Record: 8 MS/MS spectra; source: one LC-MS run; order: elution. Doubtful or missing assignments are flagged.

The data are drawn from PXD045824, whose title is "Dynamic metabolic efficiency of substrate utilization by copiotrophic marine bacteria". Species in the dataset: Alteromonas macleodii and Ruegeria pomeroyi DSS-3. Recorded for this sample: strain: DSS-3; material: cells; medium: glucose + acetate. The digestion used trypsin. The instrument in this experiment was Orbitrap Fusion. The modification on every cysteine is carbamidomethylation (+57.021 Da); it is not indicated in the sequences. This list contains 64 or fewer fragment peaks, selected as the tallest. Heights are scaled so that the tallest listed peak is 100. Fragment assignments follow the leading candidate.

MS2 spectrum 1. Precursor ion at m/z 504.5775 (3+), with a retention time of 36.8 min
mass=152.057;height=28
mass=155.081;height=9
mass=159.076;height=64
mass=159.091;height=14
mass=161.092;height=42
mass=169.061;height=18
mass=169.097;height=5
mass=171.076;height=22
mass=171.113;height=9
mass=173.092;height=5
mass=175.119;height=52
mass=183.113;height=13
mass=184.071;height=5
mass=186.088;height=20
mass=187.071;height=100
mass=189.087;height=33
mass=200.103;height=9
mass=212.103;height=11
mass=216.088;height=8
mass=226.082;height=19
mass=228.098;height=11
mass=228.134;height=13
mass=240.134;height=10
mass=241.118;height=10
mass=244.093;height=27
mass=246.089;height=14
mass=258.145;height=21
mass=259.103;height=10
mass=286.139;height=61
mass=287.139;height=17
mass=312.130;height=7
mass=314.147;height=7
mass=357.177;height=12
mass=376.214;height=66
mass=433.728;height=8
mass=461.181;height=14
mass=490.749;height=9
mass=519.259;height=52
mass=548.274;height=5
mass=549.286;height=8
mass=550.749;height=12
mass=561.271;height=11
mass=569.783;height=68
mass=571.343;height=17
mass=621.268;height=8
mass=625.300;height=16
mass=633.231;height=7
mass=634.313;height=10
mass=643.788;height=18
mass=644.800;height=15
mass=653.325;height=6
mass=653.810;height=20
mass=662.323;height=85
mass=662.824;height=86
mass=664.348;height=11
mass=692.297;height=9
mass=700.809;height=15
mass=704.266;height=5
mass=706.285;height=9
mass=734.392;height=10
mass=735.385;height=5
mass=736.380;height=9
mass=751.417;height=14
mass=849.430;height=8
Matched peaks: -
Putative IDs: no confident match

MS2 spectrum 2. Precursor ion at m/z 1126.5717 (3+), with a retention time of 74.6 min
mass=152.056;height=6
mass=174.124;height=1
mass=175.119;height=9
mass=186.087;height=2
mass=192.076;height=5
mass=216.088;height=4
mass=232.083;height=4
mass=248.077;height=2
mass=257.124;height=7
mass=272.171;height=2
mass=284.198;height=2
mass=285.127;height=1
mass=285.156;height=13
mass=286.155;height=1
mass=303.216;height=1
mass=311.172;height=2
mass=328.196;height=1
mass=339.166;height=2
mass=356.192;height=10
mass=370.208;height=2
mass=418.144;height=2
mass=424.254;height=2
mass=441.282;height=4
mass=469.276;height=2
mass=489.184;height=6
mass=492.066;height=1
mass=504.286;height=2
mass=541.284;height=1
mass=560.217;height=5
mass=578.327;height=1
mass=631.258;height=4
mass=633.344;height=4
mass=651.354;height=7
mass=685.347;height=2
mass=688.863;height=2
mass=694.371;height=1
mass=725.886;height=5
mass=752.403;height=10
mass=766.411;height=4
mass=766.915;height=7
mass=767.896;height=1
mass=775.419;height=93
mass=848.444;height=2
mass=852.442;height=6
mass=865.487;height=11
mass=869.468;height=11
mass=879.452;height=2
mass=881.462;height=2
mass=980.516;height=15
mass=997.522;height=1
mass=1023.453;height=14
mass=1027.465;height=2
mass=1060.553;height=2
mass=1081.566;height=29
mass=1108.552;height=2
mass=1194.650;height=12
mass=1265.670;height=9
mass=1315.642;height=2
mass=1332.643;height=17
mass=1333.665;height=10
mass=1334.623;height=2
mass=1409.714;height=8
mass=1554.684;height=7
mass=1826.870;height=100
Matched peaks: -
Putative IDs: unassigned

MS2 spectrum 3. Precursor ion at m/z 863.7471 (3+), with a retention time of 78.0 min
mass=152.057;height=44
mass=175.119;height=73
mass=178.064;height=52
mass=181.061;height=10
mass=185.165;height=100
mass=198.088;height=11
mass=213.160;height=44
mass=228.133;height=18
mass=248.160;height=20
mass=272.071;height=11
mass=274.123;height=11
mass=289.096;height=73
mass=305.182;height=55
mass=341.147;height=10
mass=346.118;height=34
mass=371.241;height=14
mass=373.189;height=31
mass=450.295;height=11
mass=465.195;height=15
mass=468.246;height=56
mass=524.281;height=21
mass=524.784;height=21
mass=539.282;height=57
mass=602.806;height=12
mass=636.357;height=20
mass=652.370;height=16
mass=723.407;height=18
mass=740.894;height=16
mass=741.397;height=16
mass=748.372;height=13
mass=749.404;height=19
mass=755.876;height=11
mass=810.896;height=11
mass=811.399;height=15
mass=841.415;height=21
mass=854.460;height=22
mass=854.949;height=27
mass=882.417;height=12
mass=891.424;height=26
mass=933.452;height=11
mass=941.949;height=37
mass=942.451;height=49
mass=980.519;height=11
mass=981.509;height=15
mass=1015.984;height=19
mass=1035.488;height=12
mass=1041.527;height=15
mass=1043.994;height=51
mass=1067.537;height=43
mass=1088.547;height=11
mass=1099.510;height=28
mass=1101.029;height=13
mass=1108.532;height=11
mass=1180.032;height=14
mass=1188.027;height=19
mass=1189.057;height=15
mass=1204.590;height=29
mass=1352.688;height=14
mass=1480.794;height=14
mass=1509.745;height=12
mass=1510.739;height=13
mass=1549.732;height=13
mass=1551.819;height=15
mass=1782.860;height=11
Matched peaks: -
Putative IDs: unidentified
Several fragments fit a peptide of similar m/z: VICQGFTGSQGTFHSEQAIAYGTK (3+, m/z 863.08): 213.160 is b(2), 248.160 is y(2), 305.182 is y(3), 373.189 is b(3), 468.246 is y(4), 539.282 is y(5), 652.370 is y(6), 723.407 is y(7), 1067.537 is y(10), 1204.590 is y(11)

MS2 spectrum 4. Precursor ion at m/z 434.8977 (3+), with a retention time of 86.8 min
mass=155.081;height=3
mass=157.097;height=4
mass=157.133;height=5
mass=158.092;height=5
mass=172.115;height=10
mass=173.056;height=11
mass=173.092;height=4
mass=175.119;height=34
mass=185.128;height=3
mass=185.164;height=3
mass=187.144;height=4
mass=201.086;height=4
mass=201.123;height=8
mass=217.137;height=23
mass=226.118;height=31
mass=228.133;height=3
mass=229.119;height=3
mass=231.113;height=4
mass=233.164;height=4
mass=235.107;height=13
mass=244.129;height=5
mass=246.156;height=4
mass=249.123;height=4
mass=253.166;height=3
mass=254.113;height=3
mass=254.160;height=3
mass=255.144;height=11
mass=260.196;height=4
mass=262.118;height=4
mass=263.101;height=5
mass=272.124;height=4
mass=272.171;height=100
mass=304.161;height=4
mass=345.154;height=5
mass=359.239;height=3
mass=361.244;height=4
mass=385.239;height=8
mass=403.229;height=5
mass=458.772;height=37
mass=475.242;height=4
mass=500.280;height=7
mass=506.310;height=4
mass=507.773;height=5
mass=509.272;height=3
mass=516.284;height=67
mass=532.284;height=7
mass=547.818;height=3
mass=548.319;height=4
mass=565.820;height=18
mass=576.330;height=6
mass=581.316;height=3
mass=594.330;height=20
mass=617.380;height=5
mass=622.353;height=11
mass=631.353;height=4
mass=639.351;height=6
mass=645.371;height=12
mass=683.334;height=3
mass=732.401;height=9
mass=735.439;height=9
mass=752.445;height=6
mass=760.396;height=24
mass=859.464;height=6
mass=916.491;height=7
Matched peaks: -
Putative IDs: no confident match

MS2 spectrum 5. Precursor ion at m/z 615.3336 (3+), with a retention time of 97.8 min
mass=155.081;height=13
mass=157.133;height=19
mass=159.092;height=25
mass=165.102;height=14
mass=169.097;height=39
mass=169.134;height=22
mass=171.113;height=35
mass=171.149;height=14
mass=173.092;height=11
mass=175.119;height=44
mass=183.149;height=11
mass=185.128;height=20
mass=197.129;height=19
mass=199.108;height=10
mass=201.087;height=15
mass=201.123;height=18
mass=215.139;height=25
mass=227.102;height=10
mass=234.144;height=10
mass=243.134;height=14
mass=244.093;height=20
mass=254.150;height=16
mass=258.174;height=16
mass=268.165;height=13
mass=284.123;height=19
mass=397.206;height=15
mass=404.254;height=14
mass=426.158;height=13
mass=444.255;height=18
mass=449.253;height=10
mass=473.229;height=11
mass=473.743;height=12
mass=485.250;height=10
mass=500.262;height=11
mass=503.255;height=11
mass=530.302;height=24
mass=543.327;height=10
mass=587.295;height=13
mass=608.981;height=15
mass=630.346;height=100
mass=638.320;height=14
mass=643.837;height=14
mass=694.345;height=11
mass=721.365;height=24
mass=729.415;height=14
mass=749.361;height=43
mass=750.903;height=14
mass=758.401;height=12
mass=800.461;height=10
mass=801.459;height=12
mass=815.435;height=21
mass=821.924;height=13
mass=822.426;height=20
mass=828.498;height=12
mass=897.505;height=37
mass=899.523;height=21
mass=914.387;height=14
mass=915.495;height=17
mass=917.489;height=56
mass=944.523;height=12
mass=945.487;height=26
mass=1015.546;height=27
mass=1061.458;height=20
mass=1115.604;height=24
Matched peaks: -
Putative IDs: unidentified

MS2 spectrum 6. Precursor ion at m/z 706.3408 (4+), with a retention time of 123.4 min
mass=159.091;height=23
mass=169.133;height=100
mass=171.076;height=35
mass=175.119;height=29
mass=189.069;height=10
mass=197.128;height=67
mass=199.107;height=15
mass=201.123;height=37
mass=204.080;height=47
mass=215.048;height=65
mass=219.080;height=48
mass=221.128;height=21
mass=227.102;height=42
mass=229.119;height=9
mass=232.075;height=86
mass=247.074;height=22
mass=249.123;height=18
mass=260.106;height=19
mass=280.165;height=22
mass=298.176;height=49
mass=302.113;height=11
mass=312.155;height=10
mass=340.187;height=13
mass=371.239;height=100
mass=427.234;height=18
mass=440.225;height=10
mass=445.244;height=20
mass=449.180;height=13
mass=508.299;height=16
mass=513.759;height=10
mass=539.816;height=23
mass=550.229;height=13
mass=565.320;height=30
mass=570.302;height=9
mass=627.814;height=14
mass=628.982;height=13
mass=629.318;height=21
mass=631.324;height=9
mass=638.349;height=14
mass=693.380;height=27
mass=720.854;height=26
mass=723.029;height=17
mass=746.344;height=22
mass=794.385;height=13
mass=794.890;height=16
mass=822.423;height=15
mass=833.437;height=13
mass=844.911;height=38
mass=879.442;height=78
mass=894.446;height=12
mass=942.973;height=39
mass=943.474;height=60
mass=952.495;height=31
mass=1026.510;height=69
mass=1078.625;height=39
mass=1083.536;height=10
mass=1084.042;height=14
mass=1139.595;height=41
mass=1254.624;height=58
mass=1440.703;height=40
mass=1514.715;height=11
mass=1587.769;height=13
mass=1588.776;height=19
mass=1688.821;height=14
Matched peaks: -
Putative IDs: not identified

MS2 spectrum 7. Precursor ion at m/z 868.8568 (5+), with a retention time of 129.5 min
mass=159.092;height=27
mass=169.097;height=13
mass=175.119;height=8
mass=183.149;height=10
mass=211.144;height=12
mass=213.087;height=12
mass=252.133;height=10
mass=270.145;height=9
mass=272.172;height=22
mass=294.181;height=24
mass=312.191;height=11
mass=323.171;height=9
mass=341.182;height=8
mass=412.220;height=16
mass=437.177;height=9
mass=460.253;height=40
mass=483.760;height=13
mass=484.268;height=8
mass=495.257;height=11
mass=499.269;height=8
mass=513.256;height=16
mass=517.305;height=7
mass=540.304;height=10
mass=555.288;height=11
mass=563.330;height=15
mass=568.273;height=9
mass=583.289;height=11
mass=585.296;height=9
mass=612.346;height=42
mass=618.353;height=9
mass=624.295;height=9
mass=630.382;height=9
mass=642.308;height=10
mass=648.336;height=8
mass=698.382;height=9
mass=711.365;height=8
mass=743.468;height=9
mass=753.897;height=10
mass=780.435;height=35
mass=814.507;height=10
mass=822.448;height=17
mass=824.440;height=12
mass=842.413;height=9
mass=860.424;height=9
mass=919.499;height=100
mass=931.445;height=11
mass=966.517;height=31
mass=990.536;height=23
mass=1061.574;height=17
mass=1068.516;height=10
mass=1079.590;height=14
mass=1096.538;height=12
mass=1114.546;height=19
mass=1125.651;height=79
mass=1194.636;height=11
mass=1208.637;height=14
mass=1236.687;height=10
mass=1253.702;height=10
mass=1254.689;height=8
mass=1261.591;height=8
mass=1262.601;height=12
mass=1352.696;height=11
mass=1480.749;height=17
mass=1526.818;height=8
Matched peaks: -
Putative IDs: unassigned
Several fragments fit a peptide of similar m/z: ARAEALPAWLDSAQPDVALLQEIK (3+, m/z 869.14): 612.346 is b(6), 630.382 is y(5), 743.468 is y(6), 780.435 is b(8), 814.507 is y(7), 966.517 is b(9), 1125.651 is y(10), 1253.702 is y(11), 1352.696 is b(13), 1480.749 is b(14)

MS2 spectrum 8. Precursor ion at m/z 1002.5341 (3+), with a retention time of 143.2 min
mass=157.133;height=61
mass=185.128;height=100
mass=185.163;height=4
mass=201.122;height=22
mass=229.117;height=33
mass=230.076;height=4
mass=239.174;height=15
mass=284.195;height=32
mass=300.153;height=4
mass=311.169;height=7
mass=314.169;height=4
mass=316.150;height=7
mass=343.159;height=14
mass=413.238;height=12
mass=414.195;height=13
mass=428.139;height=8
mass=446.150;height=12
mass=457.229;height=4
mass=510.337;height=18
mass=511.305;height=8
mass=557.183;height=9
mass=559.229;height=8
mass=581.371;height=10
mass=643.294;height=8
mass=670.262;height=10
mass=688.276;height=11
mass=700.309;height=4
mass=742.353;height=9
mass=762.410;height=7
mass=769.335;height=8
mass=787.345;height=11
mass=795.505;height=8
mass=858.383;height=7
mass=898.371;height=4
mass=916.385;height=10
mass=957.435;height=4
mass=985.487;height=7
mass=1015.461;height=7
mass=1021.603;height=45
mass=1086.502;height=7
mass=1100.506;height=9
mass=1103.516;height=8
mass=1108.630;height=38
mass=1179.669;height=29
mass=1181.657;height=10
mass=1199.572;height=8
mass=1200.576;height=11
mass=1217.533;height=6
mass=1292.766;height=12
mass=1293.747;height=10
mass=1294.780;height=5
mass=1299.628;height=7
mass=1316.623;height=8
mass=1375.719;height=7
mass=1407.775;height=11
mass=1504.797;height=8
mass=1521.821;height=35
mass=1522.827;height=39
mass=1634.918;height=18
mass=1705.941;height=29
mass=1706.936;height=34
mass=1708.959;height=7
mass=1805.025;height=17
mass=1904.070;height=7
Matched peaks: -
Putative IDs: unidentified
Several fragments fit a peptide of similar m/z: ALVESGADDIEVVAINDLASPETLAHLLK (3+, m/z 1001.86): 185.128 is b(2), 284.195 is b(3), 413.238 is b(4), 510.337 is y(4), 795.505 is y(7), 858.383 is b(9), 1021.603 is y(9), 1100.506 is b(11), 1108.630 is y(10), 1179.669 is y(11), 1199.572 is b(12), 1292.766 is y(12), 1521.821 is y(14), 1634.918 is y(15), 1705.941 is y(16), 1805.025 is y(17)